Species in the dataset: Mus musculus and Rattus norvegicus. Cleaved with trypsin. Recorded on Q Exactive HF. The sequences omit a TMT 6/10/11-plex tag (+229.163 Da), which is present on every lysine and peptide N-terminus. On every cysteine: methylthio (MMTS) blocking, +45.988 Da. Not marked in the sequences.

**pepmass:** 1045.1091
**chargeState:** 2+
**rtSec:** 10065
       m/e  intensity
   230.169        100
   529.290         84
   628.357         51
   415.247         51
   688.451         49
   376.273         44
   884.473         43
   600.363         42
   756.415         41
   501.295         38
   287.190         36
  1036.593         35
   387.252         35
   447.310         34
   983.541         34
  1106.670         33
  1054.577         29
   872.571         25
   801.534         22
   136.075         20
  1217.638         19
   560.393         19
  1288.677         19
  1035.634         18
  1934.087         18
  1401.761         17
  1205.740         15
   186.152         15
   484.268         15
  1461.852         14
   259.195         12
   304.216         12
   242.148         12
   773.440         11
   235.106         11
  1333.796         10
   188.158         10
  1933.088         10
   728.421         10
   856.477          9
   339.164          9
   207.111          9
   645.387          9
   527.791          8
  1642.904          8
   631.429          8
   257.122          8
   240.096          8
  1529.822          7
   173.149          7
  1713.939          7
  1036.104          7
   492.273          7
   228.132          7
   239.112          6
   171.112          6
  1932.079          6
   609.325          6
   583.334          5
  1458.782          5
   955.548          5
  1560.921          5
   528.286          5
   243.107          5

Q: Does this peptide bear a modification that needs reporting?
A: No, there is none to report.

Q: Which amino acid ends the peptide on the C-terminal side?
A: Lysine [K].

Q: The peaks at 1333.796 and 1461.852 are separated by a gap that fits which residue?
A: The residue matching the gap of 128.056 is glutamine (Q), residue mass 128.059.

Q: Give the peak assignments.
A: 376.273 y1 +K, 447.310 y2 +A, 560.393 y3 +L, 631.429 y4 +A, 688.451 y5 +G, 801.534 y6 +I, 872.571 y7 +A, 1035.634 y8 +Y, 1106.670 y9 +A, 1205.740 y10 +V, 1333.796 y11 +Q, 1461.852 y12 +Q, 1560.921 y13 +V, 287.190 b1 +G, 415.247 b2 +Q, 529.290 b3 +N, 628.357 b4 +V, 756.415 b5 +Q, 884.473 b6 +Q, 983.541 b7 +V, 1054.577 b8 +A, 1217.638 b9 +Y, 1288.677 b10 +A, 1401.761 b11 +I, 1458.782 b12 +G, 1529.822 b13 +A, 1642.904 b14 +L, 1713.939 b15 +A, 259.195 a1, 387.252 a2, 501.295 a3, 600.363 a4, 728.421 a5, 856.477 a6, 955.548 a7, 1036.104 p-H2O²⁺, 1036.593 p-NH3²⁺, 171.112 int VA, 207.111 int AY-CO, 228.132 int VQ, 235.106 int AY, 242.148 int AIG, 243.107 int QN, 257.122 int QQ, 136.075 Y immonium, 230.169 whole tag

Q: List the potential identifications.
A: GQNVQQVAYAIGALAK, probability 0.99

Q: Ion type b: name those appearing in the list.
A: b1, b2, b3, b4, b5, b6, b7, b8, b9, b10, b11, b12, b13, b14 and b15.